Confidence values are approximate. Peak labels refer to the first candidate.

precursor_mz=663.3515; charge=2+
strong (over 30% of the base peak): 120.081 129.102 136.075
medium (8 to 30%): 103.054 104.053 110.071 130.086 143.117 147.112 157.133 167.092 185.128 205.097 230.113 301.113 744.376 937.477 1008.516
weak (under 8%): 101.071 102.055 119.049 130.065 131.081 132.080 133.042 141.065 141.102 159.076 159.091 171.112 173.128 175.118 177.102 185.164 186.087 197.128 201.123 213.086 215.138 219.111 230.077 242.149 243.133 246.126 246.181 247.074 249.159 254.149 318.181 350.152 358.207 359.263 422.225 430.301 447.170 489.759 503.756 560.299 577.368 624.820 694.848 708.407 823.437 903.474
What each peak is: 147.112 = y1, 246.181 = y2, 359.263 = y3, 430.301 = y4, 577.368 = y5, 708.407 = y6, 823.437 = y7, 937.477 = y8, 1008.516 = y9, 205.097 = b2, 318.181 = b3, 129.102 = y1-H2O, 130.086 = y1-NH3, 177.102 = a2, 242.149 = internal-GIA, 301.113 = internal-AND, 350.152 = internal-MFA, 104.053 = immonium M, 120.081 = immonium F
Peptide call: FGIANDMFALVK
Posterior probability: 99%
Elemental formula: C62H96N14O16S
Monoisotopic mass: 1324.6849 Da
Precursor mass error: +2.6 ppm
Bonds covered: 10 of 11
From protein: Aminopeptidase (bma-pam-1, A0A0H5S2I9)
Organism: Brugia malayi
Observed mass: 1324.688 Da
Order taken from the database: F1-G2

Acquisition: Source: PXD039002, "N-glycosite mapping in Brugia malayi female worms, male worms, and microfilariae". The origin of the sample is Brugia malayi. Conditions of this sample: material: microfilariae; time: microfilariae; treatment: PNGase F deglycosylation in 18O water; extract: total tryptic peptides (no enrichment). Protein digestion was performed with trypsin. Fragmentation by HCD; spectra measured on Q Exactive.